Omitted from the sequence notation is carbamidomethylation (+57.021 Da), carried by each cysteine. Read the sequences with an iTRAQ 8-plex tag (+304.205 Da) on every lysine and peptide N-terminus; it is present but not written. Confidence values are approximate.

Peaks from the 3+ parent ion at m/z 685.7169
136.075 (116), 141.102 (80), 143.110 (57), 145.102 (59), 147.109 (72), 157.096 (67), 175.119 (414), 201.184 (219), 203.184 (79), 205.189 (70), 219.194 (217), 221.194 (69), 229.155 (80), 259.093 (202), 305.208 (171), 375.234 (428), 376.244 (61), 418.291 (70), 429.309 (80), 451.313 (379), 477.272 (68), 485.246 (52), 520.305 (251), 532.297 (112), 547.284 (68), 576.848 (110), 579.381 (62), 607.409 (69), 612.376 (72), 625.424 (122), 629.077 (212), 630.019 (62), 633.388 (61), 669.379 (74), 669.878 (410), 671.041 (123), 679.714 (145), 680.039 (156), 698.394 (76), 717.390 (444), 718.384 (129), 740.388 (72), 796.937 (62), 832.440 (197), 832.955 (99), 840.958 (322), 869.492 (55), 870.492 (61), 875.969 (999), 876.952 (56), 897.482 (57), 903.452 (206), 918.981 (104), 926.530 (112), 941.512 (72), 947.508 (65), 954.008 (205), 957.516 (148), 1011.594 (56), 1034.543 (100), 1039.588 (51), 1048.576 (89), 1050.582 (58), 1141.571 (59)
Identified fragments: -
Top candidate: not identified

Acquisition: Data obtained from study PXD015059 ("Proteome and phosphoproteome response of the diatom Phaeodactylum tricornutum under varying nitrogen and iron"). The biological material was derived from Phaeodactylum tricornutum. Experimental condition: material: cells. The digest was prepared with trypsin. The experiment used LTQ Orbitrap Velos as its mass spectrometer.